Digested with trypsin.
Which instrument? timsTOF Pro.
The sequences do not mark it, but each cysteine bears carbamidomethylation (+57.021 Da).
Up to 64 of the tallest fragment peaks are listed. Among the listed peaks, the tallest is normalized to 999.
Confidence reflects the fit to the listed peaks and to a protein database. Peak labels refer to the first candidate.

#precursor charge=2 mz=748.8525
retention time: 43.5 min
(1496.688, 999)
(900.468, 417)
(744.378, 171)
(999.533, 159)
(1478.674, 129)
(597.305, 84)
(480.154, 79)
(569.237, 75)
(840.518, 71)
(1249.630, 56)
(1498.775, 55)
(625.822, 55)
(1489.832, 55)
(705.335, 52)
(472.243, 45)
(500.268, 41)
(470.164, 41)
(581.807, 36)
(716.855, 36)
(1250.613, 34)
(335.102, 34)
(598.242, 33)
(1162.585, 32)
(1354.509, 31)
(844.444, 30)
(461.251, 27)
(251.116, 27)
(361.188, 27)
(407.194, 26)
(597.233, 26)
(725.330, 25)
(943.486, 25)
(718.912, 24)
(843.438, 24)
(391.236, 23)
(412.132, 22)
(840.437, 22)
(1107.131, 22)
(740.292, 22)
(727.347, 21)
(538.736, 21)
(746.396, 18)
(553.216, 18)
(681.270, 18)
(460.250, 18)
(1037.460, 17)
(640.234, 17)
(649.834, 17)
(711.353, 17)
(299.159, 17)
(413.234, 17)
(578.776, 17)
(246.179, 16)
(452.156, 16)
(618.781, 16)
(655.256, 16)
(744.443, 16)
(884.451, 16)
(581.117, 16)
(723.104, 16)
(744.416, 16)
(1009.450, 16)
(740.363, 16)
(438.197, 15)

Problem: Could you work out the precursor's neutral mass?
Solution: It comes to 1495.690 Da, via (m/z − 1.00728) × 2.

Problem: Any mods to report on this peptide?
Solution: The answer is no.

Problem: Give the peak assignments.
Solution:
| m/z | ion |
|---|---|
| 361.188 | y(3) |
| 460.250 | y(4) |
| 597.305 | y(5) |
| 744.378 | y(6) |
| 843.438 | y(7) |
| 900.468 | y(8) |
| 999.533 | y(9) |
| 500.268 | y(9)²⁺ |
| 1162.585 | y(10) |
| 581.807 | y(10)²⁺ |
| 1249.630 | y(11) |
| 705.335 | y(12)²⁺ |
| 335.102 | b(3) |
| 597.233 | b(5) |
| 1037.460 | b(9) |
| 727.347 | y(6)-NH3 |
| 480.154 | b(4)-H2O |
| 569.237 | a(5) |
| 1009.450 | a(9) |
| 1496.688 | p |
| 407.194 | internal SYVG |

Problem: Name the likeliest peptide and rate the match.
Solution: SCSYVGVFHVEGR (prob. 99%)

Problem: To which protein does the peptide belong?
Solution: CD44 antigen (cd44b, A0A9Q9V491, Cyprinus carpio), residues 27 to 39.

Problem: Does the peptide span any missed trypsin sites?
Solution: Count: 0.

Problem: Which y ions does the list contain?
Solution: y3, y4, y5, y6, y7, y8, y9, y10, y11 and y12.